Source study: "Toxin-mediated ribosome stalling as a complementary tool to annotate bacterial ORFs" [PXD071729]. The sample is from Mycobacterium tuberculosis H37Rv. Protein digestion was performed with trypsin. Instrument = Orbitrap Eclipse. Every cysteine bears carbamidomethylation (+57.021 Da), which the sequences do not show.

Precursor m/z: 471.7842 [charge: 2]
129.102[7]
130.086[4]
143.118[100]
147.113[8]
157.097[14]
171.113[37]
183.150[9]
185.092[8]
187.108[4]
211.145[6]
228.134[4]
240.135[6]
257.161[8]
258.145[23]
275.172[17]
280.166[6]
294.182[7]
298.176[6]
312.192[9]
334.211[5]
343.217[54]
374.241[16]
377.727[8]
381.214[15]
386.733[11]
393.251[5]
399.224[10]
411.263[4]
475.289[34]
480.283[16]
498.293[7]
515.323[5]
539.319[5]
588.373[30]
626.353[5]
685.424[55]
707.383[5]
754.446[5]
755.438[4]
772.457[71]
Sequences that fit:
1. AVSPLTVQK (confidence 99%)
PTMs: none | Elemental formula: C42H75N11O13 | Precursor error: -0.8 ppm | Matched intensity: 91% | Backbone bonds with an ion: 7 of 8 | Species: Mycobacterium tuberculosis | Residues whose order the peaks leave open: A1-V2
Peak assignments:
mz,ion
143.118,a_2
772.457,y_7
685.424,y_6
343.217,y_6^2+
171.113,b_2
475.289,y_4
588.373,y_5
258.145,b_3
275.172,y_2
374.241,y_3
157.097,SP-28 internal
386.733,y_7^2+
399.224,SPLT internal
183.150,PL-28 internal
312.192,PLT internal
257.161,y_2-18
147.113,y_1
377.727,y_7-18^2+
185.092,SP internal
129.102,y_1-18
294.182,PLT-18 internal
240.135,b_3-18
298.176,SPL internal
211.145,PL internal
280.166,SPL-18 internal
334.211,y_6-18^2+
539.319,PLTVQ internal
754.446,y_7-18
187.108,VS internal
130.086,y_1-17
755.438,y_7-17
411.263,PLTV internal
228.134,VQ internal